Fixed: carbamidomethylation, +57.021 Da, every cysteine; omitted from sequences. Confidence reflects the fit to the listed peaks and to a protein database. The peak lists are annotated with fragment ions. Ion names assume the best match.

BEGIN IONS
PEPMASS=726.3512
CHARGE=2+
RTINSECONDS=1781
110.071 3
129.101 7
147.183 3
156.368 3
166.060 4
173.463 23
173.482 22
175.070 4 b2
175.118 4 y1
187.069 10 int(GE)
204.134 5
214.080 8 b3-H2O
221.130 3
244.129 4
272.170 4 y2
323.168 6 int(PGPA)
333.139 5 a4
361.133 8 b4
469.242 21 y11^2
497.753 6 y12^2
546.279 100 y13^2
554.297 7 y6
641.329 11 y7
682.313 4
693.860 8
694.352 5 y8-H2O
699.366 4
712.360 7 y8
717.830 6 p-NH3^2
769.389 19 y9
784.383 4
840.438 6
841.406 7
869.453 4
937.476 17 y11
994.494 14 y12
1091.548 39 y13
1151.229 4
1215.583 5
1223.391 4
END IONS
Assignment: SSGEPGPAGASGPAGPR
Posterior probability: 99%
Lower-ranked matches: nothing close
Monoisotopic mass: 1450.6801 Da
Error: +5.4 ppm
Explained intensity: 70%
Bond coverage: 10 of 16
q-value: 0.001
Observed mass: 1450.688 Da
Order taken from the database: G3-E4, P7-A8, G12-G15

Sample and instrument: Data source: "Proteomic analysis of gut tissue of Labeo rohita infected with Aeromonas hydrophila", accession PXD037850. Organism of origin: Labeo rohita. Conditions of this sample: material: intestine tissue; treatment: vehicle (PBS injection); time: 48 hours post infection. The digest was prepared with trypsin. Data were collected with HCD fragmentation on Orbitrap Fusion.